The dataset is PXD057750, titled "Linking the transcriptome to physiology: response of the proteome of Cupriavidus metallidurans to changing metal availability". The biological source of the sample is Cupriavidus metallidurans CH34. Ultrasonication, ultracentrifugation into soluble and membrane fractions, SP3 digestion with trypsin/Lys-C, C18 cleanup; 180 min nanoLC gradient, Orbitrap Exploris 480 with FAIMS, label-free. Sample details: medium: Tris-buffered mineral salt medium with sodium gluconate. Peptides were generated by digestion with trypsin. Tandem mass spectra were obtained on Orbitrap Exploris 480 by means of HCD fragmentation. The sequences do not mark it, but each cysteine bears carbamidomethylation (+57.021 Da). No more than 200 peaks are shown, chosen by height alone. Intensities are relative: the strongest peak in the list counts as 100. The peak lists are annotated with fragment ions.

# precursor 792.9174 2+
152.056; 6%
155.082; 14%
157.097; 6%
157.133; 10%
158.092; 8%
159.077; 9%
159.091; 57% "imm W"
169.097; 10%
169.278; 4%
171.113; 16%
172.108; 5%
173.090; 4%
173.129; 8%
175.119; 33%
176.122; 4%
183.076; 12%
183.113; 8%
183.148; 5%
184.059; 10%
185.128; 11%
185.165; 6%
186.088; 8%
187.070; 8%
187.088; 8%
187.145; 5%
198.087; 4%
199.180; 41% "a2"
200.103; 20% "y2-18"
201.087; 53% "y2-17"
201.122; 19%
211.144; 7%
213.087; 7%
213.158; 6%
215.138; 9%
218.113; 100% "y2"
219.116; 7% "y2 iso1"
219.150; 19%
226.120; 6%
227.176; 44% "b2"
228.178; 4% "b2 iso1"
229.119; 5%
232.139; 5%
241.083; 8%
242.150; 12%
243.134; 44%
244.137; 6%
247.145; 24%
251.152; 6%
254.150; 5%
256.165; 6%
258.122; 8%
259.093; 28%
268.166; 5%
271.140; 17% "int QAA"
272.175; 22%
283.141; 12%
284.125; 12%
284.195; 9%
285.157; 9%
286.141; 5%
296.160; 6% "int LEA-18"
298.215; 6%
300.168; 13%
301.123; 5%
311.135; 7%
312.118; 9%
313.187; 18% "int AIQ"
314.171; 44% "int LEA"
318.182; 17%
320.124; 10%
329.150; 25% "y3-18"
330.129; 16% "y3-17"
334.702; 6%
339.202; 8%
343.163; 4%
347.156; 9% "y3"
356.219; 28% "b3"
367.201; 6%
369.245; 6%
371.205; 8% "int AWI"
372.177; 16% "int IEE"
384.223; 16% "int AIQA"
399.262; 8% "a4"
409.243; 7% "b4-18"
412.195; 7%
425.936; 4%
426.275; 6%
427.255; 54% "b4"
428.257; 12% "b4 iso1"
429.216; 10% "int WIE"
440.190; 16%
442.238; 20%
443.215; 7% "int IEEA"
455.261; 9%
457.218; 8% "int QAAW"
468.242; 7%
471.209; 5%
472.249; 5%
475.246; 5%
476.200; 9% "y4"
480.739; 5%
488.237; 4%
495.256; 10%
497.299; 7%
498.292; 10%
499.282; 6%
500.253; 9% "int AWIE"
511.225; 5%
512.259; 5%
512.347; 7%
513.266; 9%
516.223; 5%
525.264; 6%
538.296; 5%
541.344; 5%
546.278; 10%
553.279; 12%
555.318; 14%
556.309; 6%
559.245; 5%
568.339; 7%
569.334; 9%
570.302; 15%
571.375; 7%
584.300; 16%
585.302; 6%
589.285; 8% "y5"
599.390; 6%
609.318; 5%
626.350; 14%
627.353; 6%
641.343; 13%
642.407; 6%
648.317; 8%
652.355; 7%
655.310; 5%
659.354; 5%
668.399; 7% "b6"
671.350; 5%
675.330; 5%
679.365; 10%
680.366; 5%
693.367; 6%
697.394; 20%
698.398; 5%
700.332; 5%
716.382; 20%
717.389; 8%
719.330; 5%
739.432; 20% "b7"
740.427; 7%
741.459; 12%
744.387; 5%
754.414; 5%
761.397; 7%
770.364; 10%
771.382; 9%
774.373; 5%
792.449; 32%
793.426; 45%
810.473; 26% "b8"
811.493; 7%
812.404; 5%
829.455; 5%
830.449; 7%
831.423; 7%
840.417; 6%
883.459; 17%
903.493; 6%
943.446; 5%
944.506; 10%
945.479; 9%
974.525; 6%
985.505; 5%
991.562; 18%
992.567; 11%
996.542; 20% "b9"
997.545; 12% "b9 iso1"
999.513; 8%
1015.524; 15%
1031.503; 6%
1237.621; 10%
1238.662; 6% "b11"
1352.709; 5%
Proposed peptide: ILEAIQAAWIEEAQ, probability 0.99
Monoisotopic mass: 1583.8195 Da
Explained intensity: 35%
Bond coverage: 10 of 13
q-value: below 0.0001
Source protein: Fe-S assembly protein IscX (Rmet_1031, Q1LPK9)
Residues: 51-64
Protein's organism: Cupriavidus metallidurans
Observed mass: 1583.820 Da
Order not shown by the fragments: I5-Q6, A13-Q14